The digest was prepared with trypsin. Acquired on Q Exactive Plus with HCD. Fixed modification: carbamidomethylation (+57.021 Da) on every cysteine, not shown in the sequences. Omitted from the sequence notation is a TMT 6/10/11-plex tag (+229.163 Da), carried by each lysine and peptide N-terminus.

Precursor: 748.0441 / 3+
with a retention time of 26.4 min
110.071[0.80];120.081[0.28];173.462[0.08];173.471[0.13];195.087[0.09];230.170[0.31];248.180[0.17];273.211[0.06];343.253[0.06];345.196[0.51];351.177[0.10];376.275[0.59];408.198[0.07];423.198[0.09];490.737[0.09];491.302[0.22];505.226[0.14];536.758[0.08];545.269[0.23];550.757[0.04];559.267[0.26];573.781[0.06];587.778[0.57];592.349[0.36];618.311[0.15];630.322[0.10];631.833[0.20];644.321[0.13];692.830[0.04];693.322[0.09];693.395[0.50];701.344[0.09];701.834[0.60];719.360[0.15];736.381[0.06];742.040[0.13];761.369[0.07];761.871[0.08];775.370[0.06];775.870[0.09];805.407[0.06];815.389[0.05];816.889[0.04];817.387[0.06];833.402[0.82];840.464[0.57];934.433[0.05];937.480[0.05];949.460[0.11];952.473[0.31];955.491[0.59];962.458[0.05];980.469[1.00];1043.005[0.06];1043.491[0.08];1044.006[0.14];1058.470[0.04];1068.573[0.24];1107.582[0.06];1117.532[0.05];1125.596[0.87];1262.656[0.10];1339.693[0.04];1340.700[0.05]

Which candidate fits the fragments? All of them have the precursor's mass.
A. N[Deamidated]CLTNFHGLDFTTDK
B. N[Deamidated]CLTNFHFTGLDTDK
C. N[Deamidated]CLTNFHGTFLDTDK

Best fit: A

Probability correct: 0.99
Assignments: 110.07 [Imm-H] | 120.08 [Imm-F] | 195.09 [HG internal] | 230.17 [tag ion] | 345.20 [b1+] | 376.28 [y1+] | 423.20 [HGLD internal] | 491.30 [y2+] | 505.23 [b2+] | 550.76 [b7-NH3++] | 559.27 [b7++] | 587.78 [b8++] | 592.35 [y3+] | 618.31 [b3+] | 631.83 [y9++] | 644.32 [b9++] | 692.83 [b10-H2O++] | 693.32 [b10-NH3++] | 693.40 [y4+] | 701.34 [b4-H2O+] | 701.83 [b10++] | 719.36 [b4+] | 742.04 [prec-H2O+++] | 775.37 [b11++] | 775.87 [b11++ 13C] | 805.41 [a5+] | 815.39 [b5-H2O+] | 816.89 [b12-H2O++] | 817.39 [b12-H2O++ 13C] | 833.40 [b5+] | 840.46 [y5+] | 937.48 [y6-H2O+] | 949.46 [y14++] | 952.47 [a6+] | 955.49 [y6+] | 962.46 [b6-H2O+] | 980.47 [b6+] | 1068.57 [y7+] | 1107.58 [y8-H2O+] | 1117.53 [b7+] | 1125.60 [y8+] | 1262.66 [y9+]